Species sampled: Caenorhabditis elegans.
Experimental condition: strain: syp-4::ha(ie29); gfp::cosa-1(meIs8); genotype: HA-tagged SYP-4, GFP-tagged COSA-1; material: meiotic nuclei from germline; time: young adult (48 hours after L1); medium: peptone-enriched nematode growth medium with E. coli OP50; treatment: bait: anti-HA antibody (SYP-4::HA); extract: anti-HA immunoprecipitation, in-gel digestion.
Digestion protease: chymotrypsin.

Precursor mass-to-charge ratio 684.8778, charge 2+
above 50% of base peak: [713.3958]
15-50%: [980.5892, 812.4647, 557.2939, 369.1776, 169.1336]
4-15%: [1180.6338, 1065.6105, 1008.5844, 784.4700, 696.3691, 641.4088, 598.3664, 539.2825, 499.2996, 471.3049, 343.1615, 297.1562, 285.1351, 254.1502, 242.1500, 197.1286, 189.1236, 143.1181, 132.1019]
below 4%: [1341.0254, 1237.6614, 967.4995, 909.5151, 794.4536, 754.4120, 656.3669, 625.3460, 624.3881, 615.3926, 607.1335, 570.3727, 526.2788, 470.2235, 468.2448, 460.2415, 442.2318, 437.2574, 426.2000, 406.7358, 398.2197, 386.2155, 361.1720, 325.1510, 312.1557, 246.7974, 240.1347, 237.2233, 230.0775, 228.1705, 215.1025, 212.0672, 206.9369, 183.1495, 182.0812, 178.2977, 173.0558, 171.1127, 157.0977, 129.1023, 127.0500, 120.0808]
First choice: RTGAIVDVPVGDGL
Est. probability: 99%
Other possibilities: none
PTMs: none
Chemical formula: C59H101N17O20
Precursor mass error: +0.1 ppm
Explained intensity: 86%
Bond coverage: 10 of 13
From protein: ATP synthase subunit alpha, mitochondrial (atp-1, Q9XXK1)
Position in protein: 118-131
Species: Caenorhabditis elegans
Precursor neutral mass: 1367.741 Da
Order taken from the database: R1-A4
What each peak is: int(VG-CO) (129.1023), y1 (132.1019), int(VG) (157.0977), int(VP-CO) (169.1336), y2-H2O (171.1127), int(GD) (173.0558), y2 (189.1236), int(VP) (197.1286), int(VD) (215.1025), int(GDG) (230.0775), int(GAI) (242.1500), int(PVG) (254.1502), int(DVP) (312.1557), y4-H2O (343.1615), y4 (361.1720), int(PVGD) (369.1776), b4 (386.2155), b8-NH3(2+) (398.2197), b8(2+) (406.7358), int(PVGDG) (426.2000), y5-H2O (442.2318), y5 (460.2415), a5 (471.3049), b5 (499.2996), y6-H2O (539.2825), y6 (557.2939), a6 (570.3727), b6 (598.3664), y7 (656.3669), b7-NH3 (696.3691), b7 (713.3958), a8 (784.4700), b8-H2O (794.4536), b8 (812.4647), b9 (909.5151), a10 (980.5892), b10 (1008.5844), b11 (1065.6105), b12 (1180.6338), b13 (1237.6614)